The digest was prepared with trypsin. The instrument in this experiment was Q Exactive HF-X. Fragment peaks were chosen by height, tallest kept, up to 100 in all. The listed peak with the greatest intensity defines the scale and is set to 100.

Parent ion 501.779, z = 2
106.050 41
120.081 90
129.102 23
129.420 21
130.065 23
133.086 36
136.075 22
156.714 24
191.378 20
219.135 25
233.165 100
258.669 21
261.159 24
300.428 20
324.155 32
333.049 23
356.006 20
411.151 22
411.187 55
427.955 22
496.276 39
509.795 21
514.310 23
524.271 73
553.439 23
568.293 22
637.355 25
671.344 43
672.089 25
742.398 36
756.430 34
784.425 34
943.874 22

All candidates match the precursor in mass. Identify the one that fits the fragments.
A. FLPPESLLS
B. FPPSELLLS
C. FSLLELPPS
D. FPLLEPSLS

FLPPESLLS, option A.

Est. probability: 0.95
Annotation:
- y1+, 106.050
- immonium F, 120.081
- y2+, 219.135
- a2+, 233.165
- b2+, 261.159
- internal PPE, 324.155
- internal PPES, 411.187
- internal PPESL, 524.271
- internal PPESLL, 637.355
- b6+, 671.344
- y7+, 742.398
- a7+, 756.430
- b7+, 784.425